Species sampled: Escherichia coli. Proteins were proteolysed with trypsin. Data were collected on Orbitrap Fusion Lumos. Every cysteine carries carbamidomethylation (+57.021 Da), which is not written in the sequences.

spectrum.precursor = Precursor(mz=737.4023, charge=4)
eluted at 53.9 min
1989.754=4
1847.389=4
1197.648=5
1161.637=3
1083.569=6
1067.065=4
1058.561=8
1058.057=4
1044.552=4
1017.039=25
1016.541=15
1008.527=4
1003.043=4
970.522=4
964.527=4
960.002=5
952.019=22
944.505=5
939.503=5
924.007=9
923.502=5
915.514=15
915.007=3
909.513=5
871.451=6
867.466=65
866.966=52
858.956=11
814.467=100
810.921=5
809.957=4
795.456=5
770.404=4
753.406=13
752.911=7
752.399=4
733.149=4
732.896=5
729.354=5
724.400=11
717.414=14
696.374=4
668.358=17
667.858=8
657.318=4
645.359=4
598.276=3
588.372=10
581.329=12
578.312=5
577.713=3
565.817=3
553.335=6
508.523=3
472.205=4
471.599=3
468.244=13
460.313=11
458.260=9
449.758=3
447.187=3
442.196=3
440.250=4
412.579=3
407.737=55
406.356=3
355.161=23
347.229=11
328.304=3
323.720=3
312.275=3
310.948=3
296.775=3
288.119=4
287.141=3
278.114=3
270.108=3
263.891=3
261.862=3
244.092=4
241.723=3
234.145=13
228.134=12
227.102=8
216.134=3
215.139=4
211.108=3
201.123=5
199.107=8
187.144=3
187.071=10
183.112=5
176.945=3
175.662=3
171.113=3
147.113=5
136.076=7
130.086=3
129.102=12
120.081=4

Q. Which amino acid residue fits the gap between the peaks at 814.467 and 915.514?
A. The gap is 101.047, which matches threonine (T), residue mass 101.048.

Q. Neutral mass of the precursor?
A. 2945.580 Da; that is (m/z − 1.00728) times 4.

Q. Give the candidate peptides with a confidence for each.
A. INEDGKLTLVNHLGIDLGETPEQILSK (confident, 99%)

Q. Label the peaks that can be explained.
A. 147.113 y1; 234.145 y2; 347.229 y3; 460.313 y4; 588.372 y5; 717.414 y6; 814.467 y7; 407.737 y7^2; 915.514 y8; 458.260 y8^2; 1044.552 y9; 228.134 b2; 472.205 b4; 657.318 b6; 770.404 b7; 871.451 b8; 1197.648 b11; 667.858 b12^2; 724.400 b13^2; 752.911 b14^2; 866.966 b16^2; 578.312 b16^3; 923.502 b17^2; 952.019 b18^2; 1016.541 b19^2; 1067.065 b20^2; 129.102 y1-H2O; 130.086 y1-NH3; 216.134 y2-H2O; 1083.569 y10-H2O; 211.108 b2-NH3; 752.399 b7-H2O; 1058.057 b20-H2O^2; 732.896 prec-H2O^4; 733.149 prec-NH3^4; 171.113 internal LG; 183.112 internal LS-H2O; 187.071 internal GE; 187.144 internal LT-CO; 199.107 internal TP; 201.123 internal LS; 215.139 internal LT; 227.102 internal PE; 244.092 internal NE; 270.108 internal GET-H2O; 288.119 internal GET; 355.161 internal PEQ; 468.244 internal PEQI; 581.329 internal PEQIL; 668.358 internal PEQILS; 867.466 b16^2 13C; 924.007 b17^2 13C; 1017.039 b19^2 13C; 1058.561 b20-H2O^2 13C

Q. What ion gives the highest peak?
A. m/z 814.467 = y7; the last 7 residues (PEQILSK), charge 1+.

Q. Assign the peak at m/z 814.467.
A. m/z: 814.467 | Ion: y7 | Description: the last 7 residues (PEQILSK), charge 1+

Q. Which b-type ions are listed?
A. b2, b4, b6, b7, b8, b11, b12, b13, b14, b16, b17, b18, b19 and b20.